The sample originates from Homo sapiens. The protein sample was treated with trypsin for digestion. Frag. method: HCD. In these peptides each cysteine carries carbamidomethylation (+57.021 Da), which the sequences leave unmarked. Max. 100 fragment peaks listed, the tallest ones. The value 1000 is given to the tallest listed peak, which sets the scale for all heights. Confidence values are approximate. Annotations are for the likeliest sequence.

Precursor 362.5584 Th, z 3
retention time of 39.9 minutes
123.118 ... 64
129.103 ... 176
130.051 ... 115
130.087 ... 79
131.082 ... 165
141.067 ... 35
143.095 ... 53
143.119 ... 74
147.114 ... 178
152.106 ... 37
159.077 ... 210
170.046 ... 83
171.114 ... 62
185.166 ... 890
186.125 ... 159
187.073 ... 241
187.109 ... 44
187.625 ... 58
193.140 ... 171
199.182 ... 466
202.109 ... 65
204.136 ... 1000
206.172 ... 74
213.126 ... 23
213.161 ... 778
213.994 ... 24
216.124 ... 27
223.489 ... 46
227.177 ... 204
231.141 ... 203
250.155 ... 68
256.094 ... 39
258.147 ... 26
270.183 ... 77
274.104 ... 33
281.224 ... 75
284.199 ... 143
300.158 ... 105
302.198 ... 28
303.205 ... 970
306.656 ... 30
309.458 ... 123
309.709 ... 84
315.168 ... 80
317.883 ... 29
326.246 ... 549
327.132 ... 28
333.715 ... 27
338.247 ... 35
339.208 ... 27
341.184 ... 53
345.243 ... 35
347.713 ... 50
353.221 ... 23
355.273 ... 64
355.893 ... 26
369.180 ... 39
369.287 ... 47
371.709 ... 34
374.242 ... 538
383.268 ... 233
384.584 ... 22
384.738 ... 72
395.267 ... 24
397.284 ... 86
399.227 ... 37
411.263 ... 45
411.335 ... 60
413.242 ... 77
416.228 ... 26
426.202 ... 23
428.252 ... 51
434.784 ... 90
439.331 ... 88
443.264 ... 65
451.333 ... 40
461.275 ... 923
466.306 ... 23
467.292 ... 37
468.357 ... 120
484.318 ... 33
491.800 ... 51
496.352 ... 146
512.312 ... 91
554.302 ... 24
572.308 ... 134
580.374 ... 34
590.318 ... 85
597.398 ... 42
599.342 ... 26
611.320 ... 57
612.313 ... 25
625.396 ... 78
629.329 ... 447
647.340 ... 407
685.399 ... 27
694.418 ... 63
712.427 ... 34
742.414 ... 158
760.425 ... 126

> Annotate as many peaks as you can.
129.103 y1-H2O+, 130.087 y1-NH3+, 131.082 SA-CO internal, 141.067 SA-H2O internal, 143.119 LG-CO internal, 147.114 y1+, 152.106 y3++, 159.077 SA internal, 171.114 LG internal, 185.166 a2+, 186.125 y2-H2O+, 187.073 GE internal, 187.109 y2-NH3+, 187.625 y4++, 199.182 LL-CO internal, 204.136 y2+, 213.161 b2+, 227.177 LL internal, 231.141 y5++, 256.094 GES-H2O internal, 258.147 SAV internal, 274.104 GES internal, 284.199 LLG internal, 300.158 LGE internal, 303.205 y3+, 315.168 y7-H2O++, 326.246 b3+, 371.709 y8-H2O++, 374.242 y4+, 383.268 VLLG internal, 411.335 a4+, 413.242 LLGE internal, 428.252 y9-H2O++, 439.331 b4+, 443.264 y5-H2O+, 461.275 y5+, 468.357 a5+, 496.352 b5+, 572.308 y6-H2O+, 590.318 y6+, 597.398 a6+, 625.396 b6+, 629.329 y7-H2O+, 647.340 y7+, 694.418 b7-H2O+, 712.427 b7+, 742.414 y8-H2O+, 760.425 y8+

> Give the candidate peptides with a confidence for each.
LVLLGESAVGK [0.99]

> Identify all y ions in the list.
y1, y2, y3, y4, y5, y6, y7 and y8.

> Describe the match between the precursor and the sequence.
The calculated value is m/z 362.5570, and the resulting error is +3.8 ppm.